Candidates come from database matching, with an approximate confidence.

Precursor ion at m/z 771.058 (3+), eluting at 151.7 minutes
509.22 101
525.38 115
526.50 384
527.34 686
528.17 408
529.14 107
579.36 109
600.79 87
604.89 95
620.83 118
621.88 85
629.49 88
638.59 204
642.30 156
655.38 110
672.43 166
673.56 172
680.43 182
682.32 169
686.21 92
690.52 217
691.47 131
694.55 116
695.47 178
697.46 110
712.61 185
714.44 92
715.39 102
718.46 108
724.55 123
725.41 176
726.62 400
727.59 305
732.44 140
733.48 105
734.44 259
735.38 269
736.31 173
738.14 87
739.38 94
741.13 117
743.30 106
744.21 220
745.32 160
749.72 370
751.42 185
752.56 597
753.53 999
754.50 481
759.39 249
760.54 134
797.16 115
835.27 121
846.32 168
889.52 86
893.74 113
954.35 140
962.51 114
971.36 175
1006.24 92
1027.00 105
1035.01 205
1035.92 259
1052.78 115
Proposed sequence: LQ(+0.98)GAHLTSILSHEEQMFVNR 80% / another sequence or form 20%
Measured neutral mass: 2310.152 Da
Peak assignments: b14 2+ at 759.39, y18 2+ at 1035.01

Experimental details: The sample originates from Homo sapiens. Experimental condition: material: carotid atherosclerotic plaque tissue; clinical group: carotid atherosclerosis; method: SDS-PAGE in-gel tryptic digest, label-free LC-MS/MS; fraction: gel band 2. Protease for the digest: trypsin. Peptide fragmentation: CID. The fragment scans are low resolution (about ±0.5 m/z).